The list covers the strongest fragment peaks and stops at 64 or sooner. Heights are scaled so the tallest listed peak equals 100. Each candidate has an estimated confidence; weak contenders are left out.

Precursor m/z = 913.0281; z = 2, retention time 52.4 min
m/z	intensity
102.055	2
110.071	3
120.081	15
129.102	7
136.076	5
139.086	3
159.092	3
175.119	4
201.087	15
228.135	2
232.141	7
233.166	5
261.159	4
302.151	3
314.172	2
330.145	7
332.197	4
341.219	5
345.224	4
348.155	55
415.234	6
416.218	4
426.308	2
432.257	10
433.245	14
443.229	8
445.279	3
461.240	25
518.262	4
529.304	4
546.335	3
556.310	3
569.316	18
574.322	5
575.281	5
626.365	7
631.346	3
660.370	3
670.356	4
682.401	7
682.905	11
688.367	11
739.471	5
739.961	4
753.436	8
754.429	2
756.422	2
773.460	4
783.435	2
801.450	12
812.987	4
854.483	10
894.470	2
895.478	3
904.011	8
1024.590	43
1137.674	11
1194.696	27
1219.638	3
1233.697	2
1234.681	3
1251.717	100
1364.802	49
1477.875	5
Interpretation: EAFILGGLIGTAIHSIGR
Match confidence: probable, 90%
Formula: C83H137N23O23 | Share of listed intensity explained: 90% | Backbone bonds with an ion: 15 of 17 | Protein match: Cell division protein FtsA (Amuc_1101, B2UR42) | Position in protein: 317-334 | Stretches of unproven order: E1-A2, I9-G10
Marked peaks:
175.119: y1+
232.141: y2+
345.224: y3+
432.257: y4+
569.316: y5+
682.401: y6+
753.436: y7+
854.483: y8+
1024.590: y10+
1137.674: y11+
1194.696: y12+
1251.717: y13+
626.365: y13++
1364.802: y14+
682.905: y14++
1477.875: y15+
812.987: y16++
201.087: b2+
348.155: b3+
461.240: b4+
574.322: b5+
631.346: b6+
688.367: b7+
801.450: b8+
415.234: y4-NH3+
1233.697: y13-H2O+
1234.681: y13-NH3+
330.145: b3-H2O+
443.229: b4-H2O+
556.310: b5-H2O+
670.356: b7-H2O+
783.435: b8-H2O+
102.055: a1+
433.245: a4+
660.370: a7+
773.460: a8+
904.011: prec-H2O++
228.135: internal-LGG
233.166: internal-FI-CO
261.159: internal-FI
332.197: internal-AFI
341.219: internal-ILGG
445.279: internal-AFIL
110.071: Imm-H
120.081: Imm-F

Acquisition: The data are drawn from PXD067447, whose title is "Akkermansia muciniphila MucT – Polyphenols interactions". Derived from Akkermansia muciniphila ATCC BAA-835. Sample details: strain: MucT (ATCC BAA-835); material: cells; medium: basal medium; treatment: vehicle control; time: 12 h. The proteins had been digested by trypsin. Recorded with HCD fragmentation (instrument: Orbitrap Exploris 480).